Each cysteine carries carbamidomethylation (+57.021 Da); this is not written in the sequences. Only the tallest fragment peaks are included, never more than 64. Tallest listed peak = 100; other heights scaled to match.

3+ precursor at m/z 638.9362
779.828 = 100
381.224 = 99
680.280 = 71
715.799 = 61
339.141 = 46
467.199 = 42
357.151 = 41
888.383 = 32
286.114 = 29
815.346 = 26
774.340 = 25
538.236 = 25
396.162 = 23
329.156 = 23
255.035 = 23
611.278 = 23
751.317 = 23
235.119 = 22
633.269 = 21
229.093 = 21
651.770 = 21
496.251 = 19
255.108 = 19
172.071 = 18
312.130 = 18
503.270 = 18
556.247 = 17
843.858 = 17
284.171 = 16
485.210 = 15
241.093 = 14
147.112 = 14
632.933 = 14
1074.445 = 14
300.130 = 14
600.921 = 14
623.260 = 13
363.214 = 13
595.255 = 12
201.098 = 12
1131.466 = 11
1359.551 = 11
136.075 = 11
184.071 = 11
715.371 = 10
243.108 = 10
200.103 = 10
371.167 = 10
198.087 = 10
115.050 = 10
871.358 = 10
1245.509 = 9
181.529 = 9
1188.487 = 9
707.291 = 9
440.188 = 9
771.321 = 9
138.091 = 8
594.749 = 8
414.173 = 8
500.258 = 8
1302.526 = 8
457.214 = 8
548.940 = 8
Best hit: GGGGGAGAAGGGGGGENYDDPHK (99%)
Modified residues: none
Precursor error: -1.1 ppm
Share of listed intensity explained: 86%
Protein match: Heterogeneous nuclear ribonucleoprotein L (HNRNPL, P14866)
Measured neutral mass: 1913.787 Da
Cleavage: one end was not made by the enzyme
Assigned peaks:
m/z 115.050: b(2)
m/z 136.075: Y immonium
m/z 147.112: y(1)
m/z 172.071: b(3)
m/z 200.103: int. AGA
m/z 201.098: a(4)
m/z 229.093: b(4)
m/z 235.119: int. PH
m/z 243.108: int. GGGA
m/z 284.171: y(2)
m/z 286.114: b(5)
m/z 329.156: a(6)
m/z 339.141: b(6)-18
m/z 357.151: b(6)
m/z 363.214: y(3)-18
m/z 381.224: y(3)
m/z 396.162: b(7)-18
m/z 414.173: b(7)
m/z 457.214: a(8)
m/z 467.199: b(8)-18
m/z 485.210: b(8)
m/z 496.251: y(4)
m/z 538.236: b(9)-18
m/z 556.247: b(9)
m/z 594.749: y(11)^2
m/z 595.255: b(10)-18
m/z 600.921: y(21)^3
m/z 611.278: y(5)
m/z 623.260: y(12)^2
m/z 632.933: precursor-18^3
m/z 633.269: precursor-18^3 isotope
m/z 651.770: y(13)^2
m/z 680.280: y(14)^2
m/z 707.291: y(15)-17^2
m/z 715.799: y(15)^2
m/z 751.317: y(16)^2
m/z 771.321: y(17)-17^2
m/z 774.340: y(6)
m/z 779.828: y(17)^2
m/z 815.346: y(18)^2
m/z 843.858: y(19)^2
m/z 871.358: y(7)-17
m/z 888.383: y(7)
m/z 1074.445: y(9)
m/z 1131.466: y(10)
m/z 1188.487: y(11)
m/z 1245.509: y(12)
m/z 1302.526: y(13)
m/z 1359.551: y(14)

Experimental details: The specimen is from Homo sapiens. K562 cells crosslinked with 2 mM DSBSO, FASP LysC/trypsin digestion, DBCO magnetic bead affinity enrichment, SEC fractionation; Aurora 25 cm C18 nanoLC, Orbitrap Eclipse with FAIMS, positive-mode DDA Top10 with stepped HCD. Sample details: strain: K562; material: whole cells; treatment: in vivo crosslinking with DSBSO; dose: 2 mM DSBSO; extract: DBCO bead affinity enrichment of crosslinked peptides, size exclusion fractionation; fraction: SEC fraction 9. Proteins were subjected to digestion with trypsin. Tandem mass spectra were obtained on Orbitrap Eclipse by means of HCD fragmentation.